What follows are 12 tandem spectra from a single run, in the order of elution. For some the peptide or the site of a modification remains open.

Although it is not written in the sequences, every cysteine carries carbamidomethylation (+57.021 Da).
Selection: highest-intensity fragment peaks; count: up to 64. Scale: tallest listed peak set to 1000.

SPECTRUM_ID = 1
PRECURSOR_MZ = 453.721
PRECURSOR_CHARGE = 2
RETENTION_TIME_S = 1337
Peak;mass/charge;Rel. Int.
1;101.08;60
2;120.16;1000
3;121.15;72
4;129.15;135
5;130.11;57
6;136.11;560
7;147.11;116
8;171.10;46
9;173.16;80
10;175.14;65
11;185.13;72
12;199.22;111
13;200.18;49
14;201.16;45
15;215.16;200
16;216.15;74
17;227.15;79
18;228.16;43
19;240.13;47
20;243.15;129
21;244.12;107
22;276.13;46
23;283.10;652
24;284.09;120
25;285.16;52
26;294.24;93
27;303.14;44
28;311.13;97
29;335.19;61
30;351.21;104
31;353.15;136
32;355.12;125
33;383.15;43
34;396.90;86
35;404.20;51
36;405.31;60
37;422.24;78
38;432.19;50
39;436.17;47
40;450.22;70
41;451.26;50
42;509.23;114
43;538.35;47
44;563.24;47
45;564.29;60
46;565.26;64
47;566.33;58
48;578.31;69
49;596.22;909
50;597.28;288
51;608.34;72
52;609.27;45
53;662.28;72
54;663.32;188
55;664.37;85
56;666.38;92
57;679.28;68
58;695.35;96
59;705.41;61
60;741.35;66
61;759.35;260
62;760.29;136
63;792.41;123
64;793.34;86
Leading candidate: FYSGTGFK
ID confidence: 0.95
Next best: none found
Mods: none
Elemental formula: C44H59N9O12
Assigned peaks:
y1-H2O 129.15
imm. Y 136.11
y1 147.11
y2-H2O 276.13
a2 283.10
y2 294.24
b2 311.13
y3 351.21
y5 509.23
y6-H2O 578.31
y6 596.22
y6 isotope 597.28
y7-H2O 741.35
y7 759.35

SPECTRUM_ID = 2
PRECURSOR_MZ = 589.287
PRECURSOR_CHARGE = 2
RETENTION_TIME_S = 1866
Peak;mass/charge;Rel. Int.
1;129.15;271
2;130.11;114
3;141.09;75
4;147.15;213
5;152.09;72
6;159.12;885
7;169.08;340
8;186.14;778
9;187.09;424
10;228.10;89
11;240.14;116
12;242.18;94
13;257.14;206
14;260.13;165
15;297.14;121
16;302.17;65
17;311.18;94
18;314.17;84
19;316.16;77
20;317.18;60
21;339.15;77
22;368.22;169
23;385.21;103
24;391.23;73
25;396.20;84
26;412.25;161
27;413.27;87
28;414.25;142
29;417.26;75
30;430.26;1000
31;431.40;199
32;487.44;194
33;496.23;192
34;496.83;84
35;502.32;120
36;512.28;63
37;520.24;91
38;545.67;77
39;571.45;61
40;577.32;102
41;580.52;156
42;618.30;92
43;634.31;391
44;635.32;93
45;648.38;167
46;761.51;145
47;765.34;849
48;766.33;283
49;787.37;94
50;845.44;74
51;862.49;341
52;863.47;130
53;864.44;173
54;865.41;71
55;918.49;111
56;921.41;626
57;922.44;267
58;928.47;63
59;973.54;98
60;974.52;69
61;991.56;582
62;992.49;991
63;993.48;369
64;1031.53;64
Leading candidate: GKAESGKEEDK
ID confidence: 0.85
Next best: none found
Mods: none
Elemental formula: C47H80N14O21
Assigned peaks:
y1-H2O 129.15
y1 147.15
b2-NH3 169.08
b2 186.14
b3-NH3 240.14
b3 257.14
b4-H2O 368.22
y3 391.23
y9++ 496.83
a6 or y4-H2O 502.32
b6-H2O 512.28
y4 520.24
p-H2O++ 580.52
y5 648.38
b8 787.37
y8 921.41
y8 isotope 922.44
y9 992.49
y9 isotope 993.48
b10 1031.53

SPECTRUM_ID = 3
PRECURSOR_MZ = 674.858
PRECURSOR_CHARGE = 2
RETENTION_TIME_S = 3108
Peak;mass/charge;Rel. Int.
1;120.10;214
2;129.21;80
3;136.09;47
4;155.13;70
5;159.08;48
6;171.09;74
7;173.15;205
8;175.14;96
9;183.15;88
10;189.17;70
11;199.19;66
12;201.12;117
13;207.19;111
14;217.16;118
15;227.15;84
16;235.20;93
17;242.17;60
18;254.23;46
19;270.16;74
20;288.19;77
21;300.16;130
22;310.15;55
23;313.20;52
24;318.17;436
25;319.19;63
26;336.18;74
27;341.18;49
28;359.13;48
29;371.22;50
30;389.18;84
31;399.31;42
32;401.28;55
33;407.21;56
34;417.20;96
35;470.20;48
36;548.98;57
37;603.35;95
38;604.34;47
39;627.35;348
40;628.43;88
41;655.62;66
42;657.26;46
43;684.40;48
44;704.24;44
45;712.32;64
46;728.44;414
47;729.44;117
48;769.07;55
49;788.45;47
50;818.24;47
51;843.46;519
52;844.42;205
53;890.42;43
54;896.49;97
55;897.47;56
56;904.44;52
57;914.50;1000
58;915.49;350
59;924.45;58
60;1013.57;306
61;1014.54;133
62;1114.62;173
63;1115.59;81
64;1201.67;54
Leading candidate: unidentified

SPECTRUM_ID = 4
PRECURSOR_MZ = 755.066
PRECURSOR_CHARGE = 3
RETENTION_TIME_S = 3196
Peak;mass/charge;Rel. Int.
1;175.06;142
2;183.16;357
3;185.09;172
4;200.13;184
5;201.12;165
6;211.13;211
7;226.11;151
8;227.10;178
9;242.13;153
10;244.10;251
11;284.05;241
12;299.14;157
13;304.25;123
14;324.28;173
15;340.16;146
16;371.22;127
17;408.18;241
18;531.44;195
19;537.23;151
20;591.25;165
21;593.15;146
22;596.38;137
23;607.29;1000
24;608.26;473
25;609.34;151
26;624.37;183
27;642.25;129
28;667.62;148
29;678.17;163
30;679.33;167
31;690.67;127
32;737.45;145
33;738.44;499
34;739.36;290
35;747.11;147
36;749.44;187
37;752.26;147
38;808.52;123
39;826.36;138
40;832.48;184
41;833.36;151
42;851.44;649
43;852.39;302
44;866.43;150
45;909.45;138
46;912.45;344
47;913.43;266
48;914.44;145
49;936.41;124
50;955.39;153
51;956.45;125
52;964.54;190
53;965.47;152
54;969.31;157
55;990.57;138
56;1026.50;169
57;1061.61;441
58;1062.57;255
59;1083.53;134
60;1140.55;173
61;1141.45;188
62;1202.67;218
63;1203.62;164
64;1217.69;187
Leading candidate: unknown

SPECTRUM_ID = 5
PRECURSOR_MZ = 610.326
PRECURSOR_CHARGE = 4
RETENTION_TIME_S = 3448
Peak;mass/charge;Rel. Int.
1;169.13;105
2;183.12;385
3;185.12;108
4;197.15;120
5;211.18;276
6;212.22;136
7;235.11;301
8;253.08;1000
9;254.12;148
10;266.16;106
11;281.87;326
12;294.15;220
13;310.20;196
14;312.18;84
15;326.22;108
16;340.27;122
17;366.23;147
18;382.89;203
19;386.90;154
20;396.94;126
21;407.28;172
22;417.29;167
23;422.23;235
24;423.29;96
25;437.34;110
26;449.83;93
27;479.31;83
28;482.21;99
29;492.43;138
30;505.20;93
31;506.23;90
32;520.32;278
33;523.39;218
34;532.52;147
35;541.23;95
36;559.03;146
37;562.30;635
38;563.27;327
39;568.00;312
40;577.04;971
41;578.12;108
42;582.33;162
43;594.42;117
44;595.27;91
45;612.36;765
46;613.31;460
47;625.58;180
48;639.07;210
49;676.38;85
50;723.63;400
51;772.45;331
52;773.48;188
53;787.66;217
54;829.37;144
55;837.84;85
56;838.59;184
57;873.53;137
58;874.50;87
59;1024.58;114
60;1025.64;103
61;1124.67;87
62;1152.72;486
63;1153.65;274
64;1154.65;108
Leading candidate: unassigned

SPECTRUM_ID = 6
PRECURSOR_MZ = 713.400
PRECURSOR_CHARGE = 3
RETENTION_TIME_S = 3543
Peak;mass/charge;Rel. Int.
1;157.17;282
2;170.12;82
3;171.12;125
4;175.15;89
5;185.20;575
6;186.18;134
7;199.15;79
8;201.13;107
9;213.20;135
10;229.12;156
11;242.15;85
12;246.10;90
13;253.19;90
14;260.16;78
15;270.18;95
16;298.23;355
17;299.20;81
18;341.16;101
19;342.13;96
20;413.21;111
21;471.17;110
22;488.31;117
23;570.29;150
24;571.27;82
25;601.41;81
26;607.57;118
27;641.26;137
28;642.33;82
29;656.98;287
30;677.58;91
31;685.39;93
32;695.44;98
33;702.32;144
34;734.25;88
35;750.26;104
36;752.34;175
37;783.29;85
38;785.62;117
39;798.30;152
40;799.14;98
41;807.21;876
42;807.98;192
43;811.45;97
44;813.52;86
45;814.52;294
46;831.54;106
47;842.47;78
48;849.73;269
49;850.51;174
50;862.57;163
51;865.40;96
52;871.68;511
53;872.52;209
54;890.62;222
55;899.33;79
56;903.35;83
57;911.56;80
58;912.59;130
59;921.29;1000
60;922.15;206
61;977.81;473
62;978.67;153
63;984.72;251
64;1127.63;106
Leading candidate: ALIVEPSRELAEQTLNNIK
ID confidence: 0.90
Next best: none found
Mods: none
Elemental formula: C93H160N26O31
Assigned peaks:
a2 157.17
b2 185.20
b4++ 199.15
y2-H2O 242.15
y2 260.16
a3 270.18
b3 298.23
y4 488.31
y5 601.41
y6-NH3 685.39
y6 702.32
y14++ 807.21
y7-NH3 813.52
y15++ 871.68
y16++ 921.29
y17++ 977.81

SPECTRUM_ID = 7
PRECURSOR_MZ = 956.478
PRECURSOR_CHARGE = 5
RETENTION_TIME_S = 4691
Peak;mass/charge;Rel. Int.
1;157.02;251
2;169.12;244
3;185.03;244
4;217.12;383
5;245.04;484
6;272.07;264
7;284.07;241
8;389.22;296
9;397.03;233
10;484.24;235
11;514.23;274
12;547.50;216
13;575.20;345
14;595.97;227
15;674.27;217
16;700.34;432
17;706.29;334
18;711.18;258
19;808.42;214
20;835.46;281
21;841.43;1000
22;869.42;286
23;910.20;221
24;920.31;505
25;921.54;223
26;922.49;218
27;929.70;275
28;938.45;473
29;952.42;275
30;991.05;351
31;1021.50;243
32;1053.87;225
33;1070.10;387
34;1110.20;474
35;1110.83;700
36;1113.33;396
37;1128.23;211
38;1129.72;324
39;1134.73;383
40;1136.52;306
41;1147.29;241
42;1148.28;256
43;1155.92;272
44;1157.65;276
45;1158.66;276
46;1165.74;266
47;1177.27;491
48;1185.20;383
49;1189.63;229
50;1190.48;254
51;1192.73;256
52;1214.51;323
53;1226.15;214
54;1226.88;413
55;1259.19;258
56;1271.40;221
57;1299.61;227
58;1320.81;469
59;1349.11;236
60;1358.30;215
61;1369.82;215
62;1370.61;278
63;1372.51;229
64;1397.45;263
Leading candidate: not identified

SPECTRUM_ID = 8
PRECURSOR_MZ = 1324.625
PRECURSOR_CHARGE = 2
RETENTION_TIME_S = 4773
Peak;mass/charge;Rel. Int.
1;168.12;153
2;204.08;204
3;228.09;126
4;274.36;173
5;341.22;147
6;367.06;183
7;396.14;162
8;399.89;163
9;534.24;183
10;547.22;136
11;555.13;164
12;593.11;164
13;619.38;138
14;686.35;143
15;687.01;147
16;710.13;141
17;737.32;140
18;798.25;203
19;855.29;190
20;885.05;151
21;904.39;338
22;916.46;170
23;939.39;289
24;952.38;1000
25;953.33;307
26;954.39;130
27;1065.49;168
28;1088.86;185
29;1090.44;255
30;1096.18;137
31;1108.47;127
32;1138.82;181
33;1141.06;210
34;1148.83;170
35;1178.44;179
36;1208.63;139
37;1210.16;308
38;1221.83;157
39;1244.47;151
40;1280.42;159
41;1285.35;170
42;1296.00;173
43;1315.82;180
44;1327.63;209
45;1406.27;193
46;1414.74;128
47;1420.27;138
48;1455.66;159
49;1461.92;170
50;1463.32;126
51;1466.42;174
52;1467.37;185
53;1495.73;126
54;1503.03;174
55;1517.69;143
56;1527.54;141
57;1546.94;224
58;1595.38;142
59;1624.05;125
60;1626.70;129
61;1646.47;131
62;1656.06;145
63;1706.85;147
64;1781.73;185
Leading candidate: unknown

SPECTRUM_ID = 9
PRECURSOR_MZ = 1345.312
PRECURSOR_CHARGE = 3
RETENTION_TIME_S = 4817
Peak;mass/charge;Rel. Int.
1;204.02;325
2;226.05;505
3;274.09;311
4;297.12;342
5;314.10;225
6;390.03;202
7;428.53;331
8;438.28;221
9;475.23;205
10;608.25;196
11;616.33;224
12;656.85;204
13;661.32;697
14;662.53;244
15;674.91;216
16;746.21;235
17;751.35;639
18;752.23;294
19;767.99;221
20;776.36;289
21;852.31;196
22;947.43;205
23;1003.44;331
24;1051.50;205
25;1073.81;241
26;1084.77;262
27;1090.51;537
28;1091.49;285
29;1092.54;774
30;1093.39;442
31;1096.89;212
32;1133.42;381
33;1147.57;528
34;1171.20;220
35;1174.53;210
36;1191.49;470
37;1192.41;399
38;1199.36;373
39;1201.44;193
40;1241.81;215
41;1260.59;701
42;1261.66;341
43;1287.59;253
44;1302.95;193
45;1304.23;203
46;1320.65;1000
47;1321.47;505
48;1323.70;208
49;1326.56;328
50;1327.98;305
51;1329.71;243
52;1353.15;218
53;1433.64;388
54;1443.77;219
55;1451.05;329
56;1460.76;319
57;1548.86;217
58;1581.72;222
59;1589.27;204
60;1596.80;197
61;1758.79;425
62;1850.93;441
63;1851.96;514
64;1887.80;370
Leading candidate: VTNGEHLPADLISLSSSEPQAMCYIETSNLDGETNLK
ID confidence: 0.90
Next best: none found
Mods: only the fixed ones
Elemental formula: C170H273N45O64S2
Assigned peaks:
b3-H2O 297.12
y4 475.23
y6 661.32
b7 751.35
b7 isotope 752.23
y7 776.36
y9 1003.44
b21++ 1073.81
y10 1090.51
y10 isotope 1091.49
y19++ 1092.54
b11 1147.57
y11-NH3 1174.53
y11 1191.49
y11 isotope 1192.41
b12 1260.59
b12 isotope 1261.66
y23++ 1287.59
y12 1320.65
y12 isotope 1321.47
b13-H2O 1329.71
y13 1433.64
b14-NH3 1443.77
b14 1460.76
y14 1596.80
b18 1850.93
b18 isotope 1851.96
y16 1887.80

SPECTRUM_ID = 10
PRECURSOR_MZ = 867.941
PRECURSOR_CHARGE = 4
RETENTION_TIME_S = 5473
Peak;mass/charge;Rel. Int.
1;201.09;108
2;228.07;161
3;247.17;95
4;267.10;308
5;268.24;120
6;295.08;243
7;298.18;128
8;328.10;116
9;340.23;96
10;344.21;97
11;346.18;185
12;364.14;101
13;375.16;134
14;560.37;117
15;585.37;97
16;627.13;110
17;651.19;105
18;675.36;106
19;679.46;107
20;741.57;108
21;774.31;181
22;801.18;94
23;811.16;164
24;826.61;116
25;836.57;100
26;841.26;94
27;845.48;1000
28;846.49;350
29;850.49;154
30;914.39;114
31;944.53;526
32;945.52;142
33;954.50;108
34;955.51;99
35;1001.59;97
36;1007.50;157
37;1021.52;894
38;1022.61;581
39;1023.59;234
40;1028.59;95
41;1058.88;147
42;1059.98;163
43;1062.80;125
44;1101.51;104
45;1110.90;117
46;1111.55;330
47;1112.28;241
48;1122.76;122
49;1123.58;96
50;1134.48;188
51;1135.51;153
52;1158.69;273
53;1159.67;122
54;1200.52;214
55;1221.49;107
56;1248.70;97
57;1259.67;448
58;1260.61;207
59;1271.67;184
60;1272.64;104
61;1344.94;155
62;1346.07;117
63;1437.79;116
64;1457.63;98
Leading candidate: FFLNMKPEIQPSDTSYLWHIPLSYVTEGR
ID confidence: 0.98
Next best: none found
Mods: none
Elemental formula: C162H238N38O45S
Assigned peaks:
a2 267.10
b2 295.08
b13++ 774.31
b8 1007.50
y9 1021.52
y9 isotope 1022.61
y27+++ 1058.88
y18++ 1062.80
y19++ 1111.55
y10 1134.48
y10 isotope 1135.51
b10 1248.70
y11 1271.67
y11 isotope 1272.64
y23++ 1344.94
y12 1457.63

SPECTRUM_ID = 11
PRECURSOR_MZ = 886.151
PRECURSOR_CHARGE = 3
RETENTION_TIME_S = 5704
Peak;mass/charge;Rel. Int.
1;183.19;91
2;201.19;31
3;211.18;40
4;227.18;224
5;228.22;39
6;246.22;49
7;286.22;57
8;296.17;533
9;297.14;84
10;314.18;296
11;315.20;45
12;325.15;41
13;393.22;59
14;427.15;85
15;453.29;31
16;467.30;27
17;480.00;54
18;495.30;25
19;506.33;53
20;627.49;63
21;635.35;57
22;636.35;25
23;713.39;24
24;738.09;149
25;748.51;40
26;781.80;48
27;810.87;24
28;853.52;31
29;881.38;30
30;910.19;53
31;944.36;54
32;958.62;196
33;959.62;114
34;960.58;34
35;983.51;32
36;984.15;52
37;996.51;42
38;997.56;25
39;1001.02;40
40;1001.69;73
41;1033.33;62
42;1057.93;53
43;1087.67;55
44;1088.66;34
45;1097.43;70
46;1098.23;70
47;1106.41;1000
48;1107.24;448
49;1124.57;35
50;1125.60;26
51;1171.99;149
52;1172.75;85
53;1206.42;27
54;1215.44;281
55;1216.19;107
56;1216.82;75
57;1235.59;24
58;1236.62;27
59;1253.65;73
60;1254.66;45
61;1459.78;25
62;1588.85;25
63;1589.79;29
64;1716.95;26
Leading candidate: none found

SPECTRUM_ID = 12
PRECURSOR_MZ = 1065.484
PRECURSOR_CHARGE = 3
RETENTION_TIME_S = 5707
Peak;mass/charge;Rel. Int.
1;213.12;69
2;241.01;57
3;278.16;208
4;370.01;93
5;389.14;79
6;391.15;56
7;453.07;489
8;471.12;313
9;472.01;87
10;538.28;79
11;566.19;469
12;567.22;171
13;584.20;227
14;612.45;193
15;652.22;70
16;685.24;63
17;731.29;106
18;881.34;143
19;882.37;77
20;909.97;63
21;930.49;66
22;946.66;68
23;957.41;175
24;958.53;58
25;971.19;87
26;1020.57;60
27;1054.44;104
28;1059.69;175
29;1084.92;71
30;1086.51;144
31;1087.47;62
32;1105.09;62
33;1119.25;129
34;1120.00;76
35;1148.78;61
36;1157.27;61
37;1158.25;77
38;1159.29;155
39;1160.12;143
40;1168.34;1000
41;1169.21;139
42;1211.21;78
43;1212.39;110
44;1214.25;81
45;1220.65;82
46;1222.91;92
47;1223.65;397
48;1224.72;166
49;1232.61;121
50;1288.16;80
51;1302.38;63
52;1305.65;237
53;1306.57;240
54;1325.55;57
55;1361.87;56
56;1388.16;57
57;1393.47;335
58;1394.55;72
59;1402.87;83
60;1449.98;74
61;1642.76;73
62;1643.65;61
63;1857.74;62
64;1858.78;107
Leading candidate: no reliable match

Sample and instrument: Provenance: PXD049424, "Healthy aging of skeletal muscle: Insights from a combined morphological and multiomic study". Taxonomy: Homo sapiens. enzyme=trypsin. Tandem mass spectra were obtained on Orbitrap Fusion Lumos by means of HCD fragmentation. Fragment m/z values are accurate only to about 0.5.